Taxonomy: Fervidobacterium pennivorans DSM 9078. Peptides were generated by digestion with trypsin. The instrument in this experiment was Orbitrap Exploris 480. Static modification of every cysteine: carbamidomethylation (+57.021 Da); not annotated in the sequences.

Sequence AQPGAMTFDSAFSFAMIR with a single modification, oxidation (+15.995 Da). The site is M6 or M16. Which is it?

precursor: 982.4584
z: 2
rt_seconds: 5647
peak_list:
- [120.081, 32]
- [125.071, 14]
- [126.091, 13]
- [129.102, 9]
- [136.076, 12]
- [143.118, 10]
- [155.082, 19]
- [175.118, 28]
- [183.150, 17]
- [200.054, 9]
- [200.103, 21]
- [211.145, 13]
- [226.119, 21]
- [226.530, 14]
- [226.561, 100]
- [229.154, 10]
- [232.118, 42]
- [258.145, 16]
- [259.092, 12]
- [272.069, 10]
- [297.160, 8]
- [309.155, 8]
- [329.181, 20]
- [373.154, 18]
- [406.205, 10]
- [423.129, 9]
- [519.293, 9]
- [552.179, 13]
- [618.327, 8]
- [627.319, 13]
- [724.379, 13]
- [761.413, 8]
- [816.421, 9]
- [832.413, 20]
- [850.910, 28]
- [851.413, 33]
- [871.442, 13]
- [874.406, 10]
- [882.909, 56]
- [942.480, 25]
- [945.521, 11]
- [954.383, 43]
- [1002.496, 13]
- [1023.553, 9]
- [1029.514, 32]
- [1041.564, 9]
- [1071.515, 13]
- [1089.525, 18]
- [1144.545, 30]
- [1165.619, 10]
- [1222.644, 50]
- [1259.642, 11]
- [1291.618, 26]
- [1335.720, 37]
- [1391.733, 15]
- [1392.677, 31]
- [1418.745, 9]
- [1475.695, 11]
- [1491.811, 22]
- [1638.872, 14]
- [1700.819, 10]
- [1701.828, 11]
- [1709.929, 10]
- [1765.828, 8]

On the basis of y9 at 1029.514, y10 at 1144.545 and y12 at 1392.677, the site that fits is M6, not M16. The modified residue is M6: AQPGAM(ox)TFDSAFSFAMIR.

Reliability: very likely
Annotated peaks:
ion	m/z
immonium F	120.081
y1	175.118
b2	200.103
internal PGA	226.119
b3	297.160
internal PGAM(ox)	373.154
y6	724.379
y16-64^2+	850.910
y16-64^2+ M+1	851.413
y7	871.442
y16-17^2+	874.406
y16^2+	882.909
y8	942.480
y9	1029.514
y10	1144.545
y11	1291.618
y12	1392.677
y13-64	1475.695
y16-64	1700.819
y16-64 M+1	1701.828